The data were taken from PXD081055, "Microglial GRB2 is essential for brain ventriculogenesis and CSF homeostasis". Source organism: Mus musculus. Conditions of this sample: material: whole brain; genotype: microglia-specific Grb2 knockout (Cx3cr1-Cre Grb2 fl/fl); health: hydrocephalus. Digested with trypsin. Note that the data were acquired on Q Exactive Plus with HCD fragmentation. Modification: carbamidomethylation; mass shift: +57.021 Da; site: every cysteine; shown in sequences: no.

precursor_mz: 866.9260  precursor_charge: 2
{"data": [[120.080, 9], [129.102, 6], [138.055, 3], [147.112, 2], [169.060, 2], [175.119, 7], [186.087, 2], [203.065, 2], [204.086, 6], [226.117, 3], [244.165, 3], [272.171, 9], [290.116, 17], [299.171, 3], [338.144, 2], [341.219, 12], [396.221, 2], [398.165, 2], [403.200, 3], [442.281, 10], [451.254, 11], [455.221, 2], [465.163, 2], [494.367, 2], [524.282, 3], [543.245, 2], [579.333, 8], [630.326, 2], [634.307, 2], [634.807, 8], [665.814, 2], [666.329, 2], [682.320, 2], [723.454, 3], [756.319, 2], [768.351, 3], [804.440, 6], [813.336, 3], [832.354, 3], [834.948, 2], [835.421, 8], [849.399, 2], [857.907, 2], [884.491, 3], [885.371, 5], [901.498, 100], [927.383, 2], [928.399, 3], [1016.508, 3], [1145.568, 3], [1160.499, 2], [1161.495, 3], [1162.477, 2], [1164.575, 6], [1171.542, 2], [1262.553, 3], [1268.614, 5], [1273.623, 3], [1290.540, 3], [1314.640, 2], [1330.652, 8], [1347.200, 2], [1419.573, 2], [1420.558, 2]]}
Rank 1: AAM[Oxidation]LGQEDPPQHGLPR (near certain)
Mods: oxidation on M3
Chemical formula: C73H117N23O24S
Intensity explained: 60%
Bond coverage: 11 of 15
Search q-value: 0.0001
Neutral mass: 1731.837 Da
Fragment annotation: 175.119 (y1+); 186.087 (int(GQ)); 226.117 (b3-CH4SO+); 272.171 (y2+); 290.116 (b3+); 299.171 (int(LGQ)); 396.221 (b5-CH4SO+); 403.200 (b4+); 442.281 (y4+); 451.254 (y8++); 524.282 (b6-CH4SO+); 579.333 (y5+); 768.351 (b8-CH4SO+); 804.440 (y7+); 832.354 (b8+); 857.907 (prec-H2O++); 901.498 (y8+); 1016.508 (y9+); 1145.568 (y10+); 1273.623 (y11+); 1330.652 (y12+)